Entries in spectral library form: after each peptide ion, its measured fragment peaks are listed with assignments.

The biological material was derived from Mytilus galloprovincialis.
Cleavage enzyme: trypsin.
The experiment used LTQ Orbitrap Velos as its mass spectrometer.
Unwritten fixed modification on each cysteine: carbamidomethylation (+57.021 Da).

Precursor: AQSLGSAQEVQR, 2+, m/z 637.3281
107.99, 3 | 120.08, 3
155.08, 6 | 156.08, 3
158.09, 5 = y1-NH3 | 166.05, 17
170.09, 3 | 171.11, 3 = int(LG)
172.11, 4 = a2 | 173.13, 26 = int(SL-CO)
175.12, 32 = y1 | 183.08, 47 = b2-NH3
198.09, 10 = int(QS-H2O) | 199.07, 4
200.10, 65 = b2 | 201.12, 10 = int(SL)
216.10, 5 = int(QS) | 226.12, 3
229.12, 2 | 233.12, 3
233.16, 4 | 235.07, 4
240.13, 4 = int(SLG-H2O) | 252.10, 12
258.11, 7 = int(QE) | 258.14, 5 = int(SLG)
266.15, 4 | 268.14, 3
269.12, 43 = b3-H2O | 270.11, 8 = b3-NH3
285.11, 3 | 286.15, 9 = y2-NH3
287.13, 29 = b3 | 294.15, 4
303.18, 11 = y2 | 311.17, 4
312.15, 3 | 326.15, 3
329.14, 4 = int(AQE) | 337.19, 3
339.17, 3 | 344.16, 2 = int(GSAQ)
360.16, 2 | 385.22, 3 = y3-NH3
398.21, 3 | 402.25, 14 = y3
438.20, 3 | 509.24, 3
531.29, 10 = y4 | 542.21, 4
592.81, 3 = y11-H2O(2+) | 642.32, 2 = y5-NH3
659.34, 13 = y5 | 730.38, 18 = y6
817.41, 24 = y7 | 856.42, 4 = y8-H2O
857.41, 5 = y8-NH3 | 874.44, 100 = y8
987.52, 28 = y9 | 1056.54, 7 = y10-H2O
1057.51, 4 | 1074.55, 75 = y10
1241.74, 3 | 1242.51, 3
Match confidence: 99%

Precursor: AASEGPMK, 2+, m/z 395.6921
115.09, 8 = a2 | 127.09, 3 = int(GP-CO)
129.10, 4 = y1-H2O | 130.09, 3 = y1-NH3
143.08, 18 = b2 | 147.11, 7 = y1
153.10, 3 | 155.08, 6 = int(GP)
159.08, 2 = int(AS) | 169.06, 1 = int(EG-H2O)
171.08, 2 | 185.09, 1
187.07, 1 = int(EG) | 189.09, 6 = int(SE-CO)
199.07, 3 = int(SE-H2O) | 201.10, 4 = int(PM-CO)
212.10, 1 = b3-H2O | 217.08, 5 = int(SE)
229.10, 2 = int(PM) | 230.11, 3 = b3
256.09, 1 = int(SEG-H2O) | 258.14, 1
266.11, 2 | 270.11, 1
274.10, 2 = int(SEG) | 278.15, 4 = y2
307.14, 1 | 312.12, 1
315.65, 5 = y6-H2O(2+) | 324.65, 4 = y6(2+)
341.14, 1 = b4-H2O | 351.17, 7 = y7-H2O(2+)
360.17, 2 = y7(2+) | 365.17, 5
375.21, 7 = y3 | 377.68, 2
386.69, 11 = precursor-H2O(2+) | 426.20, 2
432.23, 28 = y4 | 502.20, 1
543.26, 3 = y5-H2O | 561.27, 11 = y5
626.26, 1 = b7-H2O | 630.29, 3 = y6-H2O
648.30, 100 = y6 | 658.29, 3
701.33, 4 = y7-H2O | 719.34, 22 = y7
Match confidence: 99%

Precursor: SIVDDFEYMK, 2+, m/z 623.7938
120.08, 5 = imm. F | 128.11, 1
129.10, 1 = y1-H2O | 130.09, 1 = y1-NH3
136.08, 3 = imm. Y | 147.11, 4 = y1
169.10, 2 | 173.13, 100 = a2
175.12, 1 | 185.06, 2
185.17, 2 | 187.11, 3 = int(VD-CO)
201.12, 24 = b2 | 203.07, 2 = int(DD-CO)
215.10, 5 = int(VD) | 219.11, 4
231.06, 5 = int(DD) | 235.11, 10 = int(DF-CO)
247.11, 2 | 249.12, 3 = int(FE-CO)
260.14, 2 = y2-H2O | 263.10, 5 = int(DF)
265.12, 3 = int(EY-CO) | 267.12, 4 = int(YM-CO)
277.12, 10 = int(FE) | 278.15, 11 = y2
293.11, 3 = int(EY) | 295.11, 1 = int(YM)
330.13, 10 = int(VDD) | 332.13, 1
350.14, 1 | 378.13, 7 = int(DDF)
392.15, 7 = int(DFE) | 440.18, 3 = int(FEY)
441.22, 13 = y3 | 449.21, 3
477.20, 2 = int(VDDF) | 479.18, 2
489.16, 2 | 507.17, 11 = int(DDFE)
552.25, 2 = y4-H2O | 555.21, 1 = int(DFEY)
570.26, 4 = y4 | 578.25, 1
606.24, 4 | 641.72, 6
659.73, 1 | 670.24, 4
696.65, 3 | 714.66, 2
717.33, 6 = y5 | 741.31, 1
769.31, 2 | 832.36, 5 = y6
947.39, 9 = y7 | 1046.45, 10 = y8
Match confidence: 99%

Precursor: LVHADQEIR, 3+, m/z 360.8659
110.07, 54 = imm. H | 120.08, 15
129.10, 31 | 130.09, 7
136.08, 10 | 147.11, 13
156.08, 26 | 156.11, 7
158.09, 22 = y1-NH3 | 164.12, 21
166.06, 35 | 167.08, 8
175.12, 84 = y1 | 181.11, 20 = int(HA-CO)
185.16, 15 = a2 | 195.08, 6
197.13, 16 | 197.16, 9
204.13, 7 | 209.10, 25 = int(HA)
209.14, 25 = int(VH-CO) | 212.10, 24
215.14, 9 | 220.11, 30
221.13, 10 | 223.16, 7
237.13, 65 = int(VH) | 251.15, 12
268.65, 20 = b5(2+) | 271.18, 13 = y2-NH3
277.16, 21 | 288.20, 100 = y2
289.17, 7 | 306.12, 12
308.17, 8 = int(VHA) | 318.68, 7
324.13, 20 = int(HAD) | 325.19, 9
347.18, 18 | 349.19, 12
350.22, 20 = b3 | 352.71, 9
355.19, 54 = precursor-NH3(3+) | 365.19, 9
399.24, 13 = y3-H2O | 414.86, 9
417.25, 49 = y3 | 423.20, 16 = int(VHAD)
426.20, 27 = y7-NH3(2+) | 434.72, 29 = y7(2+)
466.73, 14 | 474.27, 8
475.25, 7 = y8-H2O(2+) | 475.74, 64 = y8-NH3(2+)
480.26, 32 | 484.25, 45 = y8(2+)
510.27, 9 | 528.28, 46 = y4-NH3
536.28, 15 = b5 | 545.31, 14 = y4
553.31, 12 | 664.34, 10 = b6
714.34, 14 = y6-NH3 | 731.37, 18 = y6
Match confidence: 99%

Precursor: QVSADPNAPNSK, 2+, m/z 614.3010
129.10, 6 = y1-H2O | 131.08, 5
138.09, 14 | 147.11, 8 = y1
155.12, 16 | 158.09, 4
159.08, 12 | 167.08, 20
169.10, 4 | 175.12, 5
182.13, 67 | 183.11, 100
184.11, 16 | 185.09, 4
186.09, 4 | 187.11, 3
194.09, 3 | 195.08, 10
199.11, 3 | 200.14, 47 = a2
202.08, 7 | 210.12, 20 = b2-H2O
211.11, 12 = b2-NH3 | 212.10, 81
213.09, 6 | 216.13, 11 = y2-H2O
226.12, 4 | 228.13, 4 = b2
234.14, 27 = y2 | 238.12, 11
244.16, 7 | 255.15, 5
265.13, 3 | 266.11, 6
271.14, 4 | 272.12, 4
274.10, 9 = int(SAD) | 279.14, 4
280.13, 6 | 281.12, 4 = int(PNS-H2O)
282.11, 3 | 283.14, 20 = int(PNA)
297.15, 11 = b3-H2O | 298.14, 11 = b3-NH3
299.13, 13 = int(PNS) | 309.11, 3
313.15, 4 | 323.17, 4
327.13, 4 = int(DPN) | 330.17, 3 = y3-H2O
331.16, 11 = y3-NH3 | 348.19, 16 = y3
350.18, 3 | 368.19, 4 = b4-H2O
370.17, 3 = int(APNS) | 410.20, 3
427.23, 4 = y4-H2O | 428.21, 9 = y4-NH3
444.29, 9 | 446.24, 3
483.22, 18 = b5-H2O | 516.28, 9 = y5
727.37, 15 = y7 | 1000.47, 4 = y10
Match confidence: 99%